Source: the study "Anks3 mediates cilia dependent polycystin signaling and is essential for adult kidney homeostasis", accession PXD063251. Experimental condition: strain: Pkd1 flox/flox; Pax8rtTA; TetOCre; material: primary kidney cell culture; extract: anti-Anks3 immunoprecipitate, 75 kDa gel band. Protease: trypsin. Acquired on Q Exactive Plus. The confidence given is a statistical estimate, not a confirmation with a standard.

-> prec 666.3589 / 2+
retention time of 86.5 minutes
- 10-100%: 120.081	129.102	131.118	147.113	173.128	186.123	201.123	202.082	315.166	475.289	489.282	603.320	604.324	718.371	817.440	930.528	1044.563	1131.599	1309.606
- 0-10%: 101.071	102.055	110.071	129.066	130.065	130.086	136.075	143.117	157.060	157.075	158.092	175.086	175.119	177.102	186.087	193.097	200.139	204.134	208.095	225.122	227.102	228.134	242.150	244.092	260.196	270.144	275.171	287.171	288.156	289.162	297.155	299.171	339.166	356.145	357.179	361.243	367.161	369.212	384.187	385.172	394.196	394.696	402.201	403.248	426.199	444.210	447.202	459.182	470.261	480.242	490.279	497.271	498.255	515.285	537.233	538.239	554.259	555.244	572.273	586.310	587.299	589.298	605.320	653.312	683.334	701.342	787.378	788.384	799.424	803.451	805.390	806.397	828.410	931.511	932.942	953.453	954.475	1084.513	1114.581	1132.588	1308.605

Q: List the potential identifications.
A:
* SLSNLVNENTLK, 99%

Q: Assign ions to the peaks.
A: 173.128 [a2+], 817.440 [y7+], 718.371 [y6+], 201.123 [b2+], 129.102 [y1-H2O+], 1131.599 [y10+], 202.082 [internal SN], 604.324 [y5+], 315.166 [internal LSN], 930.528 [y8+], 147.113 [y1+], 1044.563 [y9+], 475.289 [y4+], 515.285 [b5+], 384.187 [b4-H2O+], 701.342 [y6-NH3+], 1114.581 [y10-NH3+], 297.155 [internal LSN-H2O], 361.243 [y3+], 102.055 [immonium E], 270.144 [b3-H2O+], 130.086 [y1-NH3+], 497.271 [b5-H2O+], 385.172 [b4-NH3+], 953.453 [b9-H2O+], 586.310 [y5-H2O+], 288.156 [b3+], 244.092 [internal NE], 200.139 [internal NL-CO], 260.196 [y2+], 459.182 [internal NENT], 498.255 [b5-NH3+], 402.201 [b4+], 587.299 [y5-NH3+], 228.134 [internal NL], 799.424 [y7-H2O+]